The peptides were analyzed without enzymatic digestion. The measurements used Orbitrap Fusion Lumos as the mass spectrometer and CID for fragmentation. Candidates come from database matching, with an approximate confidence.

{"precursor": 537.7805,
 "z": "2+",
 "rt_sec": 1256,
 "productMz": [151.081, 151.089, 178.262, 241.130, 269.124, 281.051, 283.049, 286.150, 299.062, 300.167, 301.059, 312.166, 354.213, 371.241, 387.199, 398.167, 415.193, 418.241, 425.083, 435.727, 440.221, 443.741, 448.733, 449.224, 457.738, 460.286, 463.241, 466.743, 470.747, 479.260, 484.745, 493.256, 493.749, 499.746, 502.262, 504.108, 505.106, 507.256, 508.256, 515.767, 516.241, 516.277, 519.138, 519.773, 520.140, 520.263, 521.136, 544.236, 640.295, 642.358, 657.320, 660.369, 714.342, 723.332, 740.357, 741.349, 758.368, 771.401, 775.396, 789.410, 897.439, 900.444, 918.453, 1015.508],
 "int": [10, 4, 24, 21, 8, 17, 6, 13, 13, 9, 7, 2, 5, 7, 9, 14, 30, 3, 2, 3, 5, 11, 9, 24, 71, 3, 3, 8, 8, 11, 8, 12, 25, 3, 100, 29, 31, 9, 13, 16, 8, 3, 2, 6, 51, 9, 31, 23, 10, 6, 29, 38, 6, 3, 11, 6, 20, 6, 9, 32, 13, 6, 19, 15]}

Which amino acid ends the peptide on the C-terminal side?
Alanine (A)

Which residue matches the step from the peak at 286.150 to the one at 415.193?
Spacing 129.043 -> glutamate (E), residue mass 129.043.

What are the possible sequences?
* REEELTRAA - 0.99

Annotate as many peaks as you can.
b(2)-NH3 (269.124), b(2) (286.150), y(3)-NH3 (300.167), internal LTR (371.241), a(3) (387.199), b(3)-NH3 (398.167), b(3) (415.193), y(4) (418.241), b(7)-H2O++ (448.733), b(7)-NH3++ (449.224), b(7)++ (457.738), b(8)-NH3++ (484.745), b(8)++ (493.256), a(4) (516.241), b(4) (544.236), b(5)-NH3 (640.295), y(6)-H2O (642.358), b(5) (657.320), y(6) (660.369), b(6)-H2O (740.357), b(6) (758.368), y(7)-H2O (771.401), y(7) (789.410), b(7)-NH3 (897.439), y(8)-H2O (900.444), y(8) (918.453)

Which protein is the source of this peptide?
Mitogen-activated protein kinase kinase kinase 11 (MAP3K11, Q16584), residues 420 to 428 (other genes whose proteins hold it: 1).

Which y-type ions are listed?
y4, y6, y7 and y8.

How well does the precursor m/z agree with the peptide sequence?
The calculated m/z is 537.7805, so the error is -0.1 ppm.